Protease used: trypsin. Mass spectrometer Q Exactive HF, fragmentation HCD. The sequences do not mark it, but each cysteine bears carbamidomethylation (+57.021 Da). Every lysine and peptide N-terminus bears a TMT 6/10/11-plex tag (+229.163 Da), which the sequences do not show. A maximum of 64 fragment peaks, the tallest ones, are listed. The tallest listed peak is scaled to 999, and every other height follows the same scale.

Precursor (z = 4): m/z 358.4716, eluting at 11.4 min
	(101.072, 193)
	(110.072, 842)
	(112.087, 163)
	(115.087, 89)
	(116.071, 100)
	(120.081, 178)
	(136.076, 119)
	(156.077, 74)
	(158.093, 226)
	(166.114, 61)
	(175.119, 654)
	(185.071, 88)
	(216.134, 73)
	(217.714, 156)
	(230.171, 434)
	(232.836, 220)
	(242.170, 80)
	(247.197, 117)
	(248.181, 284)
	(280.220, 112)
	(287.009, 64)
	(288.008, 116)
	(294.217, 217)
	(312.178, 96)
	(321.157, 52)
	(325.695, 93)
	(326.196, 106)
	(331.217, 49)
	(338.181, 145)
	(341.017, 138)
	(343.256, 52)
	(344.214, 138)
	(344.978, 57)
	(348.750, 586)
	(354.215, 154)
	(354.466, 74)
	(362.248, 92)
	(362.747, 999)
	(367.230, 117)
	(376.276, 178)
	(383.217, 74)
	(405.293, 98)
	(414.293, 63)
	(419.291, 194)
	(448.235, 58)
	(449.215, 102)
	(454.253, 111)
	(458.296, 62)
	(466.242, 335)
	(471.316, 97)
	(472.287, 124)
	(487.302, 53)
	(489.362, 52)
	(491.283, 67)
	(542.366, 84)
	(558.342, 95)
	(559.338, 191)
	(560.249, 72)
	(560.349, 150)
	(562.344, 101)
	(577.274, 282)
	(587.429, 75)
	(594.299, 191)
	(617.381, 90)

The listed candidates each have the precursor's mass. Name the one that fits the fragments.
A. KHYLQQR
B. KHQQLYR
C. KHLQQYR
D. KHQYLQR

C

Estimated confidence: 0.99
Peak annotations: 362.747 (b2++), 110.072 (imm(H)), 175.119 (y1+), 230.171 (whole tag), 466.242 (y3+), 577.274 (y4-NH3+), 158.093 (y1-NH3+), 294.217 (b1++), 419.291 (b3++), 101.072 (imm(Q)), 594.299 (y4+), 112.087 (imm(R-NH3)), 354.215 (precursor-NH3++++), 338.181 (y2+), 136.076 (imm(Y)), 449.215 (y3-NH3+), 242.170 (b2+++), 587.429 (b1+), 354.466 (precursor-NH3++++ isotope), 321.157 (y2-NH3+)